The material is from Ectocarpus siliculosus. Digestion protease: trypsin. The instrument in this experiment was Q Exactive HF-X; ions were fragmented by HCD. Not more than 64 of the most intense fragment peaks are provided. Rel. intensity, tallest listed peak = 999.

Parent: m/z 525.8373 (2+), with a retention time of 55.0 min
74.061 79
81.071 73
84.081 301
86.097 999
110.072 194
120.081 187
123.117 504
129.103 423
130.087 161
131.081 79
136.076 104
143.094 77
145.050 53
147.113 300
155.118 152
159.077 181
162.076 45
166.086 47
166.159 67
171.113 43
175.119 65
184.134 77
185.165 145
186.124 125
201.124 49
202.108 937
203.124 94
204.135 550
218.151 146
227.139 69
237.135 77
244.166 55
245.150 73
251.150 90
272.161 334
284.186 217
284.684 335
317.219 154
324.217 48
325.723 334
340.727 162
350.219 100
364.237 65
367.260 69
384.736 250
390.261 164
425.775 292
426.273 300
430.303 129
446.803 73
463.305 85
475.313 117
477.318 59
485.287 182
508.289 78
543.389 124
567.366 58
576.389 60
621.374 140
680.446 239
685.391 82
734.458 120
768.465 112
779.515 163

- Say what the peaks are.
  86.097 imm. L/I; 204.135 y2; 129.103 y1-H2O; 272.161 b3; 84.081 imm. K-NH3; 147.113 y1; 680.446 y6; 110.072 imm. H; 159.077 b2; 390.261 y7 2+; 779.515 y7; 340.727 y6 2+; 130.087 y1-NH3; 317.219 y3; 621.374 b6; 430.303 y4; 186.124 y2-H2O; 543.389 y5; 734.458 b7; 475.313 y9 2+; 350.219 int IVH; 251.150 int HL; 463.305 int IVHL; 74.061 a1; 131.081 a2; 508.289 b5; 237.135 int VH; 446.803 y8 2+; 364.237 int HLL; 477.318 int HLLI; 244.166 a3; 171.113 int GI

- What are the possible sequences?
  TGIVHLLIGK
Confidence: secure, 99%